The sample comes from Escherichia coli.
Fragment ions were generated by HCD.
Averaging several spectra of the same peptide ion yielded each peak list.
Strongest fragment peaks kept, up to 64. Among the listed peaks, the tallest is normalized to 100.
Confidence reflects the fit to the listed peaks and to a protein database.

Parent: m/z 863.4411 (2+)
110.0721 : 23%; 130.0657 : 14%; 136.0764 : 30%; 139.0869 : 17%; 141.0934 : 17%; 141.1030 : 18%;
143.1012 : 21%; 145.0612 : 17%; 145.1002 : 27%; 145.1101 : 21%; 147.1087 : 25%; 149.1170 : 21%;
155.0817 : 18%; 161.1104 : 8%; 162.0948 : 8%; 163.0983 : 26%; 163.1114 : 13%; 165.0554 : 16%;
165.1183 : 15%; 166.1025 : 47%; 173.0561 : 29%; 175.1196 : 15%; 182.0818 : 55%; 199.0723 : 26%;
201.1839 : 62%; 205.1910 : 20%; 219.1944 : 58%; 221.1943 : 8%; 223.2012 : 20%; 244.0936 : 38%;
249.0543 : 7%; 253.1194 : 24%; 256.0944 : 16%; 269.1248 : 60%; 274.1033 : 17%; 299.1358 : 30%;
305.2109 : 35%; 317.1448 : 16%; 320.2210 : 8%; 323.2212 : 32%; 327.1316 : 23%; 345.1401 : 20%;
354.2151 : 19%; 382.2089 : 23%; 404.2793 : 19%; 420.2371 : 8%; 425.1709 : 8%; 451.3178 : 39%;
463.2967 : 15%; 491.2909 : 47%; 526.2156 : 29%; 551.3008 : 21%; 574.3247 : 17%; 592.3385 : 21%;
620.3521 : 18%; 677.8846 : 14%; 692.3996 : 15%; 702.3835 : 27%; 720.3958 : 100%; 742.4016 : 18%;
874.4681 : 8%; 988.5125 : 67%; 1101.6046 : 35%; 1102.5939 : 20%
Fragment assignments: y_1 +Y at 182.08; y_2 +A at 253.12; y_4 +N(deam)G at 425.17; y_5 +T at 526.22; b_1 +(itraq8)-W at 491.29; b_2 +T at 592.34; b_3 +Q at 720.40; b_5 +PG at 874.47; b_6 +N at 988.51; b_7 +I at 1101.60; b_2-H2O at 574.32; b_3-H2O at 702.38; a_1 at 463.30; a_3 at 692.40; internal N(deam)GA at 244.09; internal TN(deam)G-H2O at 256.09; internal PGN at 269.12; internal TN(deam)G at 274.10; internal TN(deam)GA at 345.14; internal PGNI at 382.21; immonium Y at 136.08; cleaved tag at 305.21; b_7 13C at 1102.59
Best candidate: (itraq8)-WTQPGNIVTN(deam)GAY, 99%
Formula: C71[13C]7H116N19[15N]O24 | Theoretical neutral mass: 1724.8677 Da | Bond coverage: 10 of 12 | Protein: Periplasmic oligopeptide-binding protein OppA (oppA, P23843) | Protein positions: 205-217 | Stretches of unproven order: P4-G5, N10-G11